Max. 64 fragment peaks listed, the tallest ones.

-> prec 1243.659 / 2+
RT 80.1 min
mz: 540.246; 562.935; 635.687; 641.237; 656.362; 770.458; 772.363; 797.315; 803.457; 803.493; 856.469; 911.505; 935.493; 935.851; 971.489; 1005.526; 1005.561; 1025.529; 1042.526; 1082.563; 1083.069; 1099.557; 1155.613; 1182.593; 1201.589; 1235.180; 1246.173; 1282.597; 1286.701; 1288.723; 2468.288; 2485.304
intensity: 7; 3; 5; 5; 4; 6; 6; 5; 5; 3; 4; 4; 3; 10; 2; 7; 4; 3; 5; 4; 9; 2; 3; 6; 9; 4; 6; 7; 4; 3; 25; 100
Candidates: {"AGETIALISDAGTPAISDPGFLLTR": 0.90}
Mods: none; Chemical formula: C110H180N28O37; Share of listed intensity explained: 14%; From protein: Ribosomal RNA small subunit methyltransferase I (rsmI, A0A1M5TFI6); Observed mass: 2485.303 Da
Explained peaks:
656.362 → b7
803.493 → y7
856.469 → b9
971.489 → b10
1005.526 → y9
1042.526 → b11
1099.557 → b12
1182.593 → b13-H2O
1286.701 → y12

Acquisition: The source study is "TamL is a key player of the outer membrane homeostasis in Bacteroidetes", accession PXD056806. The sample was taken from Flavobacterium johnsoniae. Recorded for this sample: medium: CYE medium. Digestion: trypsin. Mass spectrometer used: timsTOF Pro.